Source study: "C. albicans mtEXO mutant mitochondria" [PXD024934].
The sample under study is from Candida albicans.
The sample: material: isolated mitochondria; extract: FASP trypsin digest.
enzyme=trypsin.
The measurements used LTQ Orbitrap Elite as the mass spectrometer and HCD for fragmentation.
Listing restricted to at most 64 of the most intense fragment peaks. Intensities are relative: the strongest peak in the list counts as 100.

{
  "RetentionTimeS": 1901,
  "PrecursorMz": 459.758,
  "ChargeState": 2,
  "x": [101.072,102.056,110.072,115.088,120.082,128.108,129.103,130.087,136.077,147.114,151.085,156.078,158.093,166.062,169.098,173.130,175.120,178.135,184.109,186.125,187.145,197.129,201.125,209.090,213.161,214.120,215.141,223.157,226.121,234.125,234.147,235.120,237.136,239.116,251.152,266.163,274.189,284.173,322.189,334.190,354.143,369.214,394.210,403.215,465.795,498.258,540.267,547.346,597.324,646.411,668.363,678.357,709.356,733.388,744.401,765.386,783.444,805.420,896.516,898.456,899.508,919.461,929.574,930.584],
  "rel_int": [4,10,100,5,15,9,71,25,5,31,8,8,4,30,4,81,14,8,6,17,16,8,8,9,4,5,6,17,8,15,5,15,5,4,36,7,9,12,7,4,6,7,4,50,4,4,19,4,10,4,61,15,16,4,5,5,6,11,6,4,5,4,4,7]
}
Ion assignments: 147.114 [y1 +K], 498.258 [y4 +E[+21.9819]SL], 597.324 [y5 +V], 668.363 [y6 +A], 805.420 [y7 +H], 403.215 [y7 2+], 251.152 [b2 +LH], 322.189 [b3 +A], 129.103 [y1-H2O], 130.087 [y1-NH3], 394.210 [y7-H2O 2+], 223.157 [a2], 110.072 [immonium H]
Top candidate: LHAVESLK + a sodium ion in place of a proton (+21.982 Da) (site open)
Probability: 0.90
Protein's organism: Candida albicans